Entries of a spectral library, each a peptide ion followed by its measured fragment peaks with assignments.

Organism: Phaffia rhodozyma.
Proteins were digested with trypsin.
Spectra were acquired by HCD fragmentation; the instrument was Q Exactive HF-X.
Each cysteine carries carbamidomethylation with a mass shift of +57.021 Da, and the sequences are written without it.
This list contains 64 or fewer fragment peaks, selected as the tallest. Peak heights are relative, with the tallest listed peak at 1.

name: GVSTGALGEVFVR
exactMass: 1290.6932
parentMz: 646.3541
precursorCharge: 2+
Mz: [476.256,951.504,129.102,242.186,706.387,341.254,256.165,947.530,156.077,819.472,854.451,796.434,427.729,157.097,323.244,1135.610,890.509,175.119,1050.572,573.277,110.071,272.175,725.398,520.324,1048.577,379.234,159.091,757.399,578.329,991.476,649.365,255.149,686.362,353.218,905.495,933.493,450.271,171.076,183.149,244.129,421.255,227.139,120.081,226.118,327.166,228.097,227.113,197.128,317.145,453.251,324.228,230.113,850.405,374.183,169.133,637.369,768.439,814.445,238.155,266.149,751.337,189.087,502.240,486.295]
I: [1.00,0.90,0.76,0.56,0.55,0.53,0.37,0.33,0.29,0.28,0.26,0.21,0.18,0.16,0.16,0.14,0.12,0.12,0.11,0.11,0.10,0.10,0.10,0.09,0.09,0.09,0.09,0.08,0.08,0.08,0.08,0.07,0.07,0.07,0.06,0.06,0.06,0.06,0.06,0.06,0.06,0.06,0.05,0.05,0.05,0.05,0.05,0.05,0.05,0.05,0.05,0.05,0.05,0.04,0.04,0.04,0.04,0.04,0.04,0.04,0.04,0.04,0.04,0.04]
annotation: [null,null,"a2",null,"y6",null,null,"y9",null,"y7",null,null,null,"b2",null,"y11","y8","y1",null,null,null,null,null,"y4","y10",null,null,null,null,null,"y5",null,null,null,null,null,null,null,null,"b3","y3",null,"Imm-F","b3-H2O","b4-H2O",null,null,null,"int(STGA)",null,null,"int(TGA)",null,null,null,null,null,null,null,null,null,null,null,null]
Match confidence: confident, 99%

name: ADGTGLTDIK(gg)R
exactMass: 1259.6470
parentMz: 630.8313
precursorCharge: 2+
Mz: [746.414,916.520,175.119,645.368,530.341,740.367,859.499,187.071,370.688,215.139,837.467,129.102,159.076,643.315,141.066,244.093,417.257,110.071,553.319,613.293,299.135,348.154,431.235,789.383,201.123,330.143,136.076,185.092,186.087,1074.583,199.180,327.129,419.233,272.160,131.082,384.150,612.817,434.707,366.139,528.792,301.187,143.118,497.236,690.341,300.118,226.081,115.050,198.087,587.313,216.098,342.850,342.330,502.266,603.814,500.280,514.228,714.805,257.174,271.139,578.744,1182.762,1033.514,257.576,715.085]
I: [1.00,0.69,0.51,0.33,0.30,0.29,0.24,0.23,0.23,0.20,0.20,0.19,0.18,0.18,0.17,0.16,0.14,0.14,0.13,0.12,0.12,0.11,0.11,0.11,0.10,0.10,0.09,0.09,0.09,0.09,0.09,0.09,0.08,0.08,0.08,0.08,0.08,0.08,0.08,0.07,0.07,0.07,0.07,0.07,0.07,0.07,0.07,0.07,0.07,0.07,0.07,0.07,0.06,0.06,0.06,0.06,0.06,0.06,0.06,0.06,0.06,0.06,0.06,0.06]
annotation: ["y5","y7","y1","y4","y3",null,"y6","b2",null,"int(LT)",null,null,"a2",null,null,"b3","y2",null,null,null,null,null,null,null,null,null,null,null,null,"y9",null,"b4-H2O",null,"int(TGL)",null,"b5-H2O",null,null,null,"y9-H2O++",null,null,"b6-H2O",null,null,"b3-H2O",null,null,null,"a3",null,null,null,null,"y8-H2O++",null,null,null,null,null,null,null,null,null]
Match confidence: confident, 99%

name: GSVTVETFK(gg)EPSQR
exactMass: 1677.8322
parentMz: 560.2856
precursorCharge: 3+
Mz: [763.373,258.145,862.441,487.262,600.310,159.076,173.129,616.304,201.123,226.118,213.123,387.199,858.444,1106.558,486.267,717.368,175.119,357.213,136.076,120.081,171.149,129.102,390.211,1005.510,1235.599,244.135,372.187,145.061,235.145,329.218,230.150,327.166,733.887,429.724,554.301,198.123,553.781,570.298,503.258,187.144,229.118,147.113,199.144,159.113,961.505,330.166,816.431,272.172,183.113,240.134,217.082,345.176,255.145,598.294,269.161,377.182,117.066,110.071,1609.097,131.081,141.102,446.236,618.300,215.139]
I: [1.00,0.78,0.68,0.67,0.38,0.30,0.27,0.27,0.22,0.17,0.17,0.15,0.14,0.12,0.11,0.11,0.10,0.10,0.09,0.09,0.09,0.08,0.08,0.08,0.08,0.07,0.07,0.07,0.07,0.06,0.06,0.06,0.06,0.06,0.06,0.06,0.05,0.05,0.05,0.05,0.05,0.05,0.05,0.05,0.05,0.05,0.05,0.05,0.05,0.05,0.04,0.04,0.04,0.04,0.04,0.04,0.04,0.04,0.04,0.04,0.04,0.04,0.04,0.03]
annotation: [null,null,null,"y4",null,null,null,"y5",null,"b3-H2O",null,null,"y6","y8",null,null,"y1",null,null,"Imm-F",null,null,"y3","y7","y9","y4++",null,"b2",null,null,null,"b4-H2O",null,"y6++",null,null,"y8++",null,"y7++",null,null,null,null,null,null,"int(TVE)",null,null,null,null,null,"b4",null,"y5-H2O",null,null,"a2",null,null,null,null,null,"y9++",null]
Match confidence: confident, 99%

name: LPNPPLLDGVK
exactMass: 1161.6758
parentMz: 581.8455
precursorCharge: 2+
Mz: [184.073,838.503,147.113,129.102,212.103,893.456,243.153,120.081,696.403,260.197,693.393,419.755,353.182,741.450,130.086,185.165,197.128,214.155,110.071,183.149,792.461,255.145,563.312,572.329,567.359,952.549,447.230,525.302,130.069,211.144,468.294,543.323,843.472,213.160,184.108,722.416,242.150,253.093,460.240,601.349,175.119,196.144,770.363,319.197,241.129,325.187,248.160,563.398,820.495,224.139,171.113,216.701,815.455,459.749,303.202,262.118,564.308,371.229,642.217,225.123,136.076,217.135,901.409,169.134]
I: [1.00,0.56,0.37,0.36,0.36,0.33,0.30,0.29,0.27,0.23,0.22,0.22,0.20,0.20,0.20,0.18,0.18,0.17,0.16,0.16,0.15,0.14,0.14,0.14,0.13,0.12,0.12,0.12,0.11,0.11,0.11,0.10,0.10,0.10,0.09,0.09,0.09,0.08,0.08,0.08,0.08,0.08,0.08,0.08,0.08,0.08,0.08,0.07,0.07,0.07,0.07,0.07,0.07,0.07,0.07,0.06,0.06,0.06,0.06,0.06,0.06,0.06,0.06,0.06]
annotation: [null,"y8","y1","y1-H2O",null,null,null,null,null,null,null,"y8++",null,"y7","y1-NH3",null,null,null,null,"a2",null,null,null,null,null,"y9",null,"y10++",null,"b2",null,null,null,null,null,null,null,null,null,null,null,null,null,null,null,"b3",null,null,"y8-H2O",null,null,null,null,null,"y3",null,null,"y7++",null,null,null,null,null,null]
Match confidence: confident, 99%

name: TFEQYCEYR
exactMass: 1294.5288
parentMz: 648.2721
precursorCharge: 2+
Mz: [221.128,1047.420,790.318,249.123,918.377,627.255,120.081,338.182,175.119,147.076,136.076,240.098,1029.412,260.160,129.102,695.862,467.223,217.297,901.351,212.103,216.098,277.118,147.113,215.139,378.166,130.050,177.102,1181.453,258.108,284.159,465.189,176.107,110.071,1182.010,243.134,360.156,578.173,904.839,195.077,1182.579,295.013,478.850,144.616,402.203,1012.379,294.945,450.688,1030.402,160.462,395.662,579.117,201.123,710.394,144.806,119.692,638.835,295.568,1178.713,1179.254,131.070,403.161,904.464,257.390,478.705]
I: [1.00,0.47,0.32,0.30,0.25,0.19,0.19,0.17,0.14,0.10,0.09,0.09,0.08,0.08,0.08,0.07,0.07,0.07,0.07,0.06,0.05,0.04,0.04,0.04,0.04,0.04,0.04,0.04,0.04,0.04,0.04,0.03,0.03,0.03,0.03,0.03,0.03,0.03,0.03,0.03,0.03,0.03,0.03,0.03,0.03,0.03,0.03,0.03,0.03,0.03,0.03,0.03,0.03,0.03,0.03,0.03,0.03,0.03,0.03,0.03,0.03,0.03,0.03,0.03]
annotation: ["a2","y7","y5","b2","y6","y4","Imm-F","y2","y1",null,"Imm-Y","int(EQ-H2O)","y7-H2O",null,null,null,"y3",null,"y6-NH3",null,null,"int(FE)",null,null,"b3",null,null,null,"int(EQ)",null,null,null,null,null,null,"b3-H2O",null,null,null,null,null,null,null,null,null,null,"y6-H2O++",null,null,"y5++",null,null,null,null,null,null,null,null,null,null,null,null,null,null]
Match confidence: confident, 99%